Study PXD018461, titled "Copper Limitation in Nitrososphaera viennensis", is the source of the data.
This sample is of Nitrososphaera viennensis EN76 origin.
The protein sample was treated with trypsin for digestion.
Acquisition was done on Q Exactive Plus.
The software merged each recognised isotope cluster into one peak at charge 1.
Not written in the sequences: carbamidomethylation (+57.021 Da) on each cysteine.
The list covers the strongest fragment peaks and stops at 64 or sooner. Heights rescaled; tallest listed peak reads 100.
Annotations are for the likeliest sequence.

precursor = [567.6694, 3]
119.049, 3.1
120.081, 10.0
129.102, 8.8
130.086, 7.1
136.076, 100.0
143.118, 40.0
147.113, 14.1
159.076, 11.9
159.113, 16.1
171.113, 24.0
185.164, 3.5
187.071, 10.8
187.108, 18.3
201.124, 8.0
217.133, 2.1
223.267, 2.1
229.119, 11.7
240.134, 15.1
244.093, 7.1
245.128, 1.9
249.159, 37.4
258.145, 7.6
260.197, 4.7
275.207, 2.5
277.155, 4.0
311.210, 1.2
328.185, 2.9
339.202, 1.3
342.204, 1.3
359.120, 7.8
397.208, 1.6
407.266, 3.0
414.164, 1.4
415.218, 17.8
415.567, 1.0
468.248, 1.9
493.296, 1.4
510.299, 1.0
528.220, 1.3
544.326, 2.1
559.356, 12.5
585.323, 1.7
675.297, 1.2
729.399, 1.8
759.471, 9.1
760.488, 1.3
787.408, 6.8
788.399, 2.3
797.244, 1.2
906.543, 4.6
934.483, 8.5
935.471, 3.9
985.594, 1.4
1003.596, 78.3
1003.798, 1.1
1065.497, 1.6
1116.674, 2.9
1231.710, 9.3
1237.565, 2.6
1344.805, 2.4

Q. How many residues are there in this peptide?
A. Residues: 17.

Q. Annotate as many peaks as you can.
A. {"imm(F)": 120.081, "y1-H2O+": 129.102, "y1-NH3+": 130.086, "a2+": 143.118, "y1+": 147.113, "internal AS": 159.076, "internal SV-CO": 159.113, "b2+": 171.113, "internal SV": 187.108, "internal TV": 201.124, "internal PF-CO": 217.133, "internal ID": 229.119, "b3-H2O+": 240.134, "internal PF": 245.128, "b3+": 258.145, "y2+": 275.207, "internal VID": 328.185, "b4-H2O+": 339.202, "internal IDI": 342.204, "internal SVID": 415.218, "y10-H2O++": 493.296, "y6+": 559.356, "b6+": 585.323, "y8+": 759.471, "y9+": 906.543, "y10-H2O+": 985.594, "y10+": 1003.596, "y11+": 1116.674, "y12+": 1231.710}

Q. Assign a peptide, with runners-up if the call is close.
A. VASVIDIPFTVGGGIKK - 99%

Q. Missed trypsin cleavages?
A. 1, on the C-terminal side of K16.

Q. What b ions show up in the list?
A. b2, b3 and b6.

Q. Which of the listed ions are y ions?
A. y1, y2, y6, y8, y9, y10, y11 and y12.

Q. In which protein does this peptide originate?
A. Imidazole glycerol phosphate synthase subunit HisF (hisF, A0A060HT02), residues 70 to 86.